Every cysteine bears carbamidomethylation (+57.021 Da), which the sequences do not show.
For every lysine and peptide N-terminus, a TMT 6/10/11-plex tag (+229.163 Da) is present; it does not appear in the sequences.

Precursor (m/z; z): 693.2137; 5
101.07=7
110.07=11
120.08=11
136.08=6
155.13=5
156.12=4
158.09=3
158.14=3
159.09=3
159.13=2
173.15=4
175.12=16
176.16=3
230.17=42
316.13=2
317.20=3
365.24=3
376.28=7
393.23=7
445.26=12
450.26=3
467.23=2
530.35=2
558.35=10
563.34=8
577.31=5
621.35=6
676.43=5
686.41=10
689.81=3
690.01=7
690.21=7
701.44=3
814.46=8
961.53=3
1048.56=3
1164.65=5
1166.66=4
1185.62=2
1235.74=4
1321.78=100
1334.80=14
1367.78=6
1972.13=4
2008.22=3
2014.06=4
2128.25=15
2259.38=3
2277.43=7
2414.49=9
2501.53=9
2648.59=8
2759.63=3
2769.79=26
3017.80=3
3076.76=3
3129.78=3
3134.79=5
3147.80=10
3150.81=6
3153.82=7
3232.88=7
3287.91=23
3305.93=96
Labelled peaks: imm. Q 101.07 | imm. H 110.07 | imm. F 120.08 | y1-NH3 158.09 | y1 175.12 | intact tag 230.17 | b1 317.20 | b2 445.26 | a3 530.35 | b3 558.35 | y5 577.31 | b4 686.41 | precursor-NH3^5+ 689.81 | precursor-NH3^5+ 13C 690.01 | precursor-NH3^5+ 13C2 690.21 | b5 814.46 | b6 961.53 | b7 1048.56 | b8 1185.62 | y9 1235.74 | y10 1334.80 | b12 2128.25 | y14 2277.43 | y15 2414.49 | y16 2501.53 | y17 2648.59 | y18-NH3 2759.63 | y20 3017.80
Match: SQLQQFSHIKKDVTLSKPSFAR - 99%
Modified residues: only the fixed ones | Chemical formula: C146[13C]16H265N37[15N]4O41 | Calculated mass: 3461.0330 Da | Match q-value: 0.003 | Taxon: Homo sapiens | Order not shown by the fragments: I9-D12, T14-K17, P18-A21

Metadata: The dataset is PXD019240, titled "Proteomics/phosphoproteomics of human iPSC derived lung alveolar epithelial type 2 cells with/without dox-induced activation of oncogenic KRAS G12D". The sample was obtained from Homo sapiens. Experimental condition: strain: iPSC line with NKX2-1 GFP and SFTPC tdTomato reporters; material: iPSC-derived alveolar epithelial type 2 cells; genotype: doxycycline-inducible KRAS G12D in AAVS1; extract: whole proteome; tmt mix: doxycycline vs vehicle. Proteins were proteolysed with trypsin. Instrument = Q Exactive HF-X. Peaks come from MaxQuant's processed lists, in which most multiply charged fragments are given as 1+.